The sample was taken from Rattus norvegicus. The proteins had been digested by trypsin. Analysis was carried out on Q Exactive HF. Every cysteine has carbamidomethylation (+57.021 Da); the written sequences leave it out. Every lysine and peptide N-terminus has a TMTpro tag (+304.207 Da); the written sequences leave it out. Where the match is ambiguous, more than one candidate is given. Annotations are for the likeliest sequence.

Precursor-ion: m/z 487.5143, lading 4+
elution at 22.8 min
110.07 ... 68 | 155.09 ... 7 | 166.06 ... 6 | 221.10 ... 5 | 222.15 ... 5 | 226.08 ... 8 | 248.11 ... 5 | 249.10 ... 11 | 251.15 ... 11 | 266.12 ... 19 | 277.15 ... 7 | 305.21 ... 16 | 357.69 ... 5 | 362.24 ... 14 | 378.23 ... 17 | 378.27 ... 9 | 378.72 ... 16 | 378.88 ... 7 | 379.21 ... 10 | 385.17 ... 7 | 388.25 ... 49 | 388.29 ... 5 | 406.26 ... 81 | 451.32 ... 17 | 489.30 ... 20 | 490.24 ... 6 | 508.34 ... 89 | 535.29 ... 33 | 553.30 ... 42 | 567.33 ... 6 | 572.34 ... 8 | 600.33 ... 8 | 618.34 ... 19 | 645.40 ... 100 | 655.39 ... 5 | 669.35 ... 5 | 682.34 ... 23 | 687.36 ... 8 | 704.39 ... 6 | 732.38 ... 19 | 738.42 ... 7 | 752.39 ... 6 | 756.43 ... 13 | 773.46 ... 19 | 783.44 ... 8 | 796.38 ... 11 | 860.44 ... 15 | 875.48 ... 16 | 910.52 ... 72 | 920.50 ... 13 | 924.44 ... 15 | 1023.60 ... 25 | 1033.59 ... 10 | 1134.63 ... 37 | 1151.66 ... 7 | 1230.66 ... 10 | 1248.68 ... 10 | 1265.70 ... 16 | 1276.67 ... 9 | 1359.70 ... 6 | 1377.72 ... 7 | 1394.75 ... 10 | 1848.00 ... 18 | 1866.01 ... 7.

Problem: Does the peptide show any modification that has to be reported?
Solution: Yes, this peptide carries oxidation on M2.

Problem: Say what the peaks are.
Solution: 451.32 = y1 +K, 508.34 = y2 +G, 645.40 = y3 +H, 773.46 = y4 +Q, 910.52 = y5 +H, 1023.60 = y6 +I, 1151.66 = y7 +Q, 1265.70 = y8 +N, 1394.75 = y9 +E, 406.26 = b1 +T, 553.30 = b2 +M(+15.99), 682.34 = b3 +E, 796.38 = b4 +N, 924.44 = b5 +Q, 756.43 = y4-NH3, 378.72 = y4-NH3++, 1134.63 = y7-NH3, 1248.68 = y8-NH3, 1377.72 = y9-NH3, 489.30 = b2-CH4SO, 535.29 = b2-H2O, 618.34 = b3-CH4SO, 732.38 = b4-CH4SO, 860.44 = b5-CH4SO, 378.27 = a1, 251.15 = int IH, 266.12 = int HQ, 379.21 = int QIH, 110.07 = immonium H, 305.21 = cleaved tag

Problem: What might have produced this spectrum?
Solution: TM(+15.99)ENQIHQHGK
Estimated confidence: high, 99%

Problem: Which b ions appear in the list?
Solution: b1, b2, b3, b4 and b5.

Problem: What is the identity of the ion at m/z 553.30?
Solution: At m/z 553.30 the ion is b2, which denotes the first 2 residues (TM), charge 1+.